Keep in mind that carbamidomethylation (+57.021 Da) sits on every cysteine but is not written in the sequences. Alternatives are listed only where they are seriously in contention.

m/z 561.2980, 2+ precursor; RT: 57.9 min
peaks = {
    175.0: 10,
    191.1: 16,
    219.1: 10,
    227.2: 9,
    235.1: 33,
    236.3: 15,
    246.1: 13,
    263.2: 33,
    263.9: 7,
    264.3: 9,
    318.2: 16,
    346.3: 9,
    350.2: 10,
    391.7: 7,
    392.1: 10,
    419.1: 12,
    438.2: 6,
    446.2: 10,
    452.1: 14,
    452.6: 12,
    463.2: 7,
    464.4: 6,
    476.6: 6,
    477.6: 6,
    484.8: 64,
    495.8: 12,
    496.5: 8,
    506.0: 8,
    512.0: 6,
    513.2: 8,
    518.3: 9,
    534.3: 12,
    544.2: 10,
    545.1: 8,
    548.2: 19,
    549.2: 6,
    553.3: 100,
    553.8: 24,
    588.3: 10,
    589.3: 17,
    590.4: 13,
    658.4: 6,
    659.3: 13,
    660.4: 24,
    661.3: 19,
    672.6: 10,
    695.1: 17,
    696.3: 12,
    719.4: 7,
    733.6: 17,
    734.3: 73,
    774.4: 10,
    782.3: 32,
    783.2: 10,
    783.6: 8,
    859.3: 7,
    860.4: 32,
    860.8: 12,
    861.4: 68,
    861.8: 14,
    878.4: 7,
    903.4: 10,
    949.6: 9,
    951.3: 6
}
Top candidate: VYSLADQVAR (high)
Modifications: none
Calculated monoisotopic mass: 1120.5877 Da
Bond coverage: 7 of 9
Protein's organism: Prymnesium parvum
Peak assignments: y1+ 175.0 | a2+ 235.1 | y2+ 246.1 | b2+ 263.2 | b3+ 350.2 | b4+ 463.2 | y9++ 512.0 | b5+ 534.3 | y5+ 588.3 | y6+ 659.3

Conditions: The sample was sourced from Prymnesium parvum. Experimental condition: strain: 12B1; material: lyophilized cell pellet; extract: tryptic peptides (urea/SDS lysate). The peptides come from proteins digested with trypsin. The instrument in this experiment was Orbitrap Fusion; ions were fragmented by CID. Fragments were measured at unit resolution, so match them within 0.5 m/z.